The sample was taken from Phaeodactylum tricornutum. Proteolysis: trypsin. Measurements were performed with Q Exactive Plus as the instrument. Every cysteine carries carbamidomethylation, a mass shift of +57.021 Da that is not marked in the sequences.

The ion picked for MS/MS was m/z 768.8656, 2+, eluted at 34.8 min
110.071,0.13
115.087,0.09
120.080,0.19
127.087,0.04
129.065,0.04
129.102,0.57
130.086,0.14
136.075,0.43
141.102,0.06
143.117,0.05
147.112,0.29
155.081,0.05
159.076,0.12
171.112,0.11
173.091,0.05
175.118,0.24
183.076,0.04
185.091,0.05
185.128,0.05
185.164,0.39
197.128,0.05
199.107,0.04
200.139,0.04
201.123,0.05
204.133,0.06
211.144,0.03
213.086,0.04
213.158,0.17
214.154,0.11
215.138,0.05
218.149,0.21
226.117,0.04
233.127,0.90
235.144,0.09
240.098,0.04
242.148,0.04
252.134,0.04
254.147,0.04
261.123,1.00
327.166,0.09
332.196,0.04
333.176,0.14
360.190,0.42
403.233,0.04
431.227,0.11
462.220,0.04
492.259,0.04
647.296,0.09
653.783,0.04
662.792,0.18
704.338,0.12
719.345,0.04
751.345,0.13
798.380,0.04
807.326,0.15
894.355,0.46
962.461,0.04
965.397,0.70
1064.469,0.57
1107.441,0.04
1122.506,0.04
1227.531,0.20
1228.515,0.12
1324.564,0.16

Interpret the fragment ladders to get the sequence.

Neutral precursor mass: 1535.717 Da, from m/z 768.8656 at charge 2+.

Reading the y ions from the C-terminus, with water plus a proton (19.018) as the start:
y1 147.112: +128.094 = K
y2 218.149: +71.037 = A
y3 333.176: +115.027 = D
y4 462.220: +129.044 = E
y6 647.296: +185.076 = tentatively A + N, or G + Q, order unknown
y7 807.326: +160.030 = C(+57.02)
y8 894.355: +87.029 = S
y9 965.397: +71.042 = A
y10 1064.469: +99.072 = V
y11 1227.531: +163.062 = Y
y12 1324.564: +97.033 = P
Gap between the last y ion and the whole peptide (MH+): 212.16 = tentatively L/I + V, order unknown

Sequence with mass gaps: (212.16 Da)PYVASC(185.076 Da)EDAK.

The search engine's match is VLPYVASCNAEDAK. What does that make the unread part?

VL accounts for the 212.16 gap (calc. 212.152).
NA accounts for the 185.076 gap (calc. 185.080).
The whole peptide comes to 1535.729 Da, against 1535.717 measured.

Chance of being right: 0.90
Ions assigned: 129.10 [y1-H2O+]; 130.09 [y1-NH3+]; 136.08 [imm(Y)]; 143.12 [int. VA-CO]; 147.11 [y1+]; 159.08 [int. AS]; 171.11 [int. VA]; 185.16 [a2+]; 200.14 [y2-H2O+]; 201.12 [y2-NH3+]; 211.14 [int. LP]; 213.16 [b2+]; 218.15 [y2+]; 233.13 [int. PY-CO]; 261.12 [int. PY]; 333.18 [y3+]; 360.19 [int. PYV]; 431.23 [int. PYVA]; 462.22 [y4+]; 647.30 [y6+]; 653.78 [y12-H2O++]; 662.79 [y12++]; 719.35 [y13++]; 807.33 [y7+]; 894.36 [y8+]; 965.40 [y9+]; 1064.47 [y10+]; 1227.53 [y11+]; 1324.56 [y12+]